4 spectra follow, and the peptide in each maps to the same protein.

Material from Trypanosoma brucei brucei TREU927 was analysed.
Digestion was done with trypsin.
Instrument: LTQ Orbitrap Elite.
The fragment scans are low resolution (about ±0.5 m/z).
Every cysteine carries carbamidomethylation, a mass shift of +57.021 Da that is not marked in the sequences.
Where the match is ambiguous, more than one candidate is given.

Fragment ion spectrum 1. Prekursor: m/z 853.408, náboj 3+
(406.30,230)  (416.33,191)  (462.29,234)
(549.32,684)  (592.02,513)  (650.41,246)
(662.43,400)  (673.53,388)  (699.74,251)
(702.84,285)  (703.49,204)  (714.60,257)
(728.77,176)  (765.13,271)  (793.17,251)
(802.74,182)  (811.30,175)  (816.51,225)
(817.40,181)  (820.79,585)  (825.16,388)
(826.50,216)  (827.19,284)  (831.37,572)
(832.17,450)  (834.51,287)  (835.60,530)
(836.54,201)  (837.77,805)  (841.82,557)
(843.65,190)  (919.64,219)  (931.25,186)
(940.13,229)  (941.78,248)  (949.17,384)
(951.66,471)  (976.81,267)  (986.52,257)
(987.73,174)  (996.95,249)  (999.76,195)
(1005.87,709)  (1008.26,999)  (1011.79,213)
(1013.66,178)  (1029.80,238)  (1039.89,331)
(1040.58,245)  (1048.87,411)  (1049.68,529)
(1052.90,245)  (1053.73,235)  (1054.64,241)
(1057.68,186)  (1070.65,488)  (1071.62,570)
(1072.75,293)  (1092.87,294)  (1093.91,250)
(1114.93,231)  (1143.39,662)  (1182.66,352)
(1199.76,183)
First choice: SSVGNVLWWHESAEGAWLSSNNK (secure)
Annotated peaks: y4 at 462.29 | y5 at 549.32 | y6 at 662.43 | b15(2+) at 820.79 | b8-NH3 at 826.50 | y8 at 919.64 | b17-H2O(2+) at 940.13 | b17(2+) at 949.17 | y16(2+) at 951.66 | b18(2+) at 1005.87 | y17(2+) at 1008.26 | b19(2+) at 1048.87 | y18(2+) at 1057.68 | b20(2+) at 1092.87 | y19(2+) at 1114.93 | y20(2+) at 1143.39

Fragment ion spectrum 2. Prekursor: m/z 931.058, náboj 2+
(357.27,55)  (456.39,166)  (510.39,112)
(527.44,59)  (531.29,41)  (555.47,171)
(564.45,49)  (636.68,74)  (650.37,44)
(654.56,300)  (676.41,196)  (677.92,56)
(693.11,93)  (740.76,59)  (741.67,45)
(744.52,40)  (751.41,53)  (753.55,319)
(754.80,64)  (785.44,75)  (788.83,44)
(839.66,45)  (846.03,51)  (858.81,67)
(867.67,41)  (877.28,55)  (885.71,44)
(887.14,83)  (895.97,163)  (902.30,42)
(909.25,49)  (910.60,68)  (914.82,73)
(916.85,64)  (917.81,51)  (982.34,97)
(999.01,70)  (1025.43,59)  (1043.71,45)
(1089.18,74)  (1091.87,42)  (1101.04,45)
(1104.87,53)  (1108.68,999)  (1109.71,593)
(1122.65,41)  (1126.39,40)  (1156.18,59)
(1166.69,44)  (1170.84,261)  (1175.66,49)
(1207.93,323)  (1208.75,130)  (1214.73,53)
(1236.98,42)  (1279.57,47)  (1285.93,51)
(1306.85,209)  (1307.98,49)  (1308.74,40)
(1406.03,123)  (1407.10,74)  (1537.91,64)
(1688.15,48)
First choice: SGVLVVVVPFSTLFQLR (probable)
Annotated peaks: b4 at 357.27 | b5 at 456.39 | a6 at 527.44 | b6 at 555.47 | b7 at 654.56 | y5 at 676.41 | b8 at 753.55 | y9 at 1108.68 | y9 iso1 at 1109.71 | y10 at 1207.93 | y10 iso1 at 1208.75 | y11 at 1306.85 | y11 iso1 at 1307.98 | y12 at 1406.03 | y12 iso1 at 1407.10

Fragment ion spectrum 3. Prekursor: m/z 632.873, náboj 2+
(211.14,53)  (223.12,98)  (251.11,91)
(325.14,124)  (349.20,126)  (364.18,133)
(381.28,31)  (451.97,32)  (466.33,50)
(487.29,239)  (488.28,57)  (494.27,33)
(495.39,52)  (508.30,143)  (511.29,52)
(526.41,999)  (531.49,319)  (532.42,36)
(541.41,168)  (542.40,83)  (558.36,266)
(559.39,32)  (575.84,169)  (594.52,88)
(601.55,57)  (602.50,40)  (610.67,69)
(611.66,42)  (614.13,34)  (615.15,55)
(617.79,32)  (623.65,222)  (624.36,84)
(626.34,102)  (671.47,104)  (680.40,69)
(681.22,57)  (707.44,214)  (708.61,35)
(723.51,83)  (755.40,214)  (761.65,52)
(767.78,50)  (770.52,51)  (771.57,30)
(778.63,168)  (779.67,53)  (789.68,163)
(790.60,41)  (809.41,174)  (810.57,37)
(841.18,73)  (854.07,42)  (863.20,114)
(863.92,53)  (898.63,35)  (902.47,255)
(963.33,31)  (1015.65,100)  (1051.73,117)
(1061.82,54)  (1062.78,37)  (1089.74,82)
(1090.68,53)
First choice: NVPLAVLAPQSR (secure)
Annotated peaks: y4 at 487.29 | y4 iso1 at 488.28 | b5 at 495.39 | y10(2+) at 526.41 | y5-NH3 at 541.41 | y5 at 558.36 | y5 iso1 at 559.39 | y11(2+) at 575.84 | b6 at 594.52 | y6 at 671.47 | b7 at 707.44 | b7 iso1 at 708.61 | b8-NH3 at 761.65 | y7 at 770.52 | y7 iso1 at 771.57 | b8 at 778.63 | b8 iso1 at 779.67 | y10 at 1051.73 | b11 at 1090.68

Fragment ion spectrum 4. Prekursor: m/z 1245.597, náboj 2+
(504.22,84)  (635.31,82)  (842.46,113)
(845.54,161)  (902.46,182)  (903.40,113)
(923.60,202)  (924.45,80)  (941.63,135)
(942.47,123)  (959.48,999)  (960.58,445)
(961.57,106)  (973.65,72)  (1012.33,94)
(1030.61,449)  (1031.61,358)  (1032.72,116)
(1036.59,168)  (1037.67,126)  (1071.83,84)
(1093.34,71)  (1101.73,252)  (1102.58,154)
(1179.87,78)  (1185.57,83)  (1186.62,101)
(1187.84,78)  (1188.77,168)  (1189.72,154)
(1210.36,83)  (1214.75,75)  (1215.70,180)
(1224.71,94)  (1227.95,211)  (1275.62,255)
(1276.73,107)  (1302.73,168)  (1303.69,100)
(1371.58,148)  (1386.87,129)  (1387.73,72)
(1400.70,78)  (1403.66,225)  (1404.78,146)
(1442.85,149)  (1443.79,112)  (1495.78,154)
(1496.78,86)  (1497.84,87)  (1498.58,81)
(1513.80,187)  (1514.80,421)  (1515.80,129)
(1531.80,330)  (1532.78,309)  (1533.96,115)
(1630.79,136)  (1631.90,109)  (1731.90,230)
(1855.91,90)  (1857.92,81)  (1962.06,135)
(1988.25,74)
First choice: SIAAWTETVQQSSAAGGPLMQNDK (secure)
Annotated peaks: y4 at 504.22 | y5 at 635.31 | b8-H2O at 842.46 | y7 at 845.54 | y8 at 902.46 | y8 iso1 at 903.40 | b9-H2O at 941.63 | y9 or b9 at 959.48 | y10 at 1030.61 | y10 iso1 at 1031.61 | y11 at 1101.73 | y11 iso1 at 1102.58 | y12 at 1188.77 | y12 iso1 at 1189.72 | b11 at 1215.70 | y13 at 1275.62 | y13 iso1 at 1276.73 | b12 at 1302.73 | b12 iso1 at 1303.69 | b13-H2O at 1371.58 | y14 at 1403.66 | y14 iso1 at 1404.78 | b14-H2O at 1442.85 | b15-H2O or y15-H2O at 1513.80 | b15-NH3 or y15-NH3 at 1514.80 | y15 at 1531.80 | y15 iso1 at 1532.78 | y16 at 1630.79 | y16 iso1 at 1631.90 | y17 at 1731.90 | b19 at 1855.91 | y19 at 1962.06

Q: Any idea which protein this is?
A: Uncharacterized protein (Tb10.389.1520, Q389C1).

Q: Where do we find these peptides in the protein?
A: SSVGNVLWWHESAEGAWLSSNNK (91-113), SIAAWTETVQQSSAAGGPLMQNDK (134-157), SGVLVVVVPFSTLFQLR (167-183), NVPLAVLAPQSR (295-306).

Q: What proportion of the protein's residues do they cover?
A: 76 of 369 amino acid residues (21%).